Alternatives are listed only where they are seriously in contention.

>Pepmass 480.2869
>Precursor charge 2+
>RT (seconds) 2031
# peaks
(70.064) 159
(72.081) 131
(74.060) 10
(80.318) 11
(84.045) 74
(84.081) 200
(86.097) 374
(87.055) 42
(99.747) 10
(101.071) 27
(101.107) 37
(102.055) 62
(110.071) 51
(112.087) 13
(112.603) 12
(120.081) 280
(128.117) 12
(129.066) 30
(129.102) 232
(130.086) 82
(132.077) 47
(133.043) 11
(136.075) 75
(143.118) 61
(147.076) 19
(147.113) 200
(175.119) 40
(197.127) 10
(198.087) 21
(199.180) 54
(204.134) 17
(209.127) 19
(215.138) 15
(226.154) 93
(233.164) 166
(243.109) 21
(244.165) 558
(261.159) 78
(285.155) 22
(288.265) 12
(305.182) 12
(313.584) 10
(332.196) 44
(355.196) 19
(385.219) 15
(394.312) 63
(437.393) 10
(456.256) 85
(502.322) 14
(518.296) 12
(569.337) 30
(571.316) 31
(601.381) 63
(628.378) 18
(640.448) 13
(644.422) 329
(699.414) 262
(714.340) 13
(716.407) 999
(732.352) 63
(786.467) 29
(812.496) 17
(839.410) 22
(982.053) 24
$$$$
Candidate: FLAIRDPK - firm, 99%
Monoisotopic mass: 958.5600 Da
Error: -0.8 ppm
Bond coverage: 6 of 7
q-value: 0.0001
Marked peaks:
y1: 147.113
y2: 244.165
y5: 628.378
y6: 699.414
y7: 812.496
b2: 261.159
b3: 332.196
b5: 601.381
b6: 716.407
y1-18: 129.102
y1-17: 130.086
y2-18: 226.154
a2: 233.164
IRD internal: 385.219
AIRD internal: 456.256
immonium P: 70.064
immonium K-17: 84.081
immonium L/I: 86.097
immonium K: 101.107
immonium R-17: 112.087
immonium F: 120.081

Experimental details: The sample derives from Schistosoma mansoni. Sample conditions: material: esophageal fragment of adult worm; time: adult, 45 days after mouse infection. Proteolysis: trypsin. Run on Q Exactive HF.